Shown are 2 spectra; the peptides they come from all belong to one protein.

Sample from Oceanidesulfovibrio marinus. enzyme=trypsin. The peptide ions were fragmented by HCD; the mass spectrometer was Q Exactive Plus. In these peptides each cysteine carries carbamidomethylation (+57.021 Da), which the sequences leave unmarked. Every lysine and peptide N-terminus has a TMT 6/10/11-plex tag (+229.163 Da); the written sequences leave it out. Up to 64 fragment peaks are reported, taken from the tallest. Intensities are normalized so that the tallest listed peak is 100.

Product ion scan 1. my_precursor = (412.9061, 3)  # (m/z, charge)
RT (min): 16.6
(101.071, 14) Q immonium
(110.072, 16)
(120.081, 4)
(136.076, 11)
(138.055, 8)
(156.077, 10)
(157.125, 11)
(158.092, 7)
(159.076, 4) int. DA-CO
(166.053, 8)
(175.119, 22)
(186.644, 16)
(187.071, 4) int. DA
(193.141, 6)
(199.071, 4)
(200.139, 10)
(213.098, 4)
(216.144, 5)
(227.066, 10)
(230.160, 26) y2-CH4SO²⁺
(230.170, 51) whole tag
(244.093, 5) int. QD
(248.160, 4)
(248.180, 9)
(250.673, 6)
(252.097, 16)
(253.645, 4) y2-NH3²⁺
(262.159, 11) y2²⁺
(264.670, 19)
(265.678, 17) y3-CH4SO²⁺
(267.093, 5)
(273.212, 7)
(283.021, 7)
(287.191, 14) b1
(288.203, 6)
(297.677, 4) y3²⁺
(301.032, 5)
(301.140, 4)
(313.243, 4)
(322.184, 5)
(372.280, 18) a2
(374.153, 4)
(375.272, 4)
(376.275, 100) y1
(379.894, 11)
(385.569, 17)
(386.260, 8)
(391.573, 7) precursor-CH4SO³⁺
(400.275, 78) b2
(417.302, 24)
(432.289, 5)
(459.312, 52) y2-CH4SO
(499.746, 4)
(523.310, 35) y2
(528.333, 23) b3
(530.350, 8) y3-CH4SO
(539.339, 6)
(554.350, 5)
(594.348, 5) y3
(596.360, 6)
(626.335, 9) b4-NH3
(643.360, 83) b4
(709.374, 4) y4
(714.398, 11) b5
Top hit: GIQDAM(ox)K
Estimated probability: 0.99

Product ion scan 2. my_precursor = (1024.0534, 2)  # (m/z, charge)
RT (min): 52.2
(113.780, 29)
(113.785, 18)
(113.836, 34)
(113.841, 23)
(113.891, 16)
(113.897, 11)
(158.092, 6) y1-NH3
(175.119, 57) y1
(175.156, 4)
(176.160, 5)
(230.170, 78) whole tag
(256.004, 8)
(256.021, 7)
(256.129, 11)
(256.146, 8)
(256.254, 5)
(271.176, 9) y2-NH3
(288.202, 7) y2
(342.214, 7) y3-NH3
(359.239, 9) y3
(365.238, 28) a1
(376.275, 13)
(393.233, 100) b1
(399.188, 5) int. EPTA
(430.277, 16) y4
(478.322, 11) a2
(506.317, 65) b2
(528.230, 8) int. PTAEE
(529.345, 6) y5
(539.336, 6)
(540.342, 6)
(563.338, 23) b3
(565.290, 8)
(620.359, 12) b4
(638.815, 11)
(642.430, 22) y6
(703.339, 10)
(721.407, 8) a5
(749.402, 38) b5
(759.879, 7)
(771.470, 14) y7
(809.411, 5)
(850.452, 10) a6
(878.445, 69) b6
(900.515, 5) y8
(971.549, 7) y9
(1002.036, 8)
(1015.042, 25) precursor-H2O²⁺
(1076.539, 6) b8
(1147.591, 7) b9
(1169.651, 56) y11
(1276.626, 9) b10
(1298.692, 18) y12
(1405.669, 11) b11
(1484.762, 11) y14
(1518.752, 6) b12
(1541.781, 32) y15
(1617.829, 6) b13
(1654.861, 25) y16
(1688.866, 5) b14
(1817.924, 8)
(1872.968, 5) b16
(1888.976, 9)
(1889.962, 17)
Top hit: YLGGEEPTAEELVAALR
Estimated probability: 0.99

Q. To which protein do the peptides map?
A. Elongation factor G (fusA, A0A6P1ZH09).

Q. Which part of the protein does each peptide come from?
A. YLGGEEPTAEELVAALR (230-246), GIQDAMK (545-551).

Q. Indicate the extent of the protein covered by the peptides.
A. Out of 693 residues, 24; that is 3%.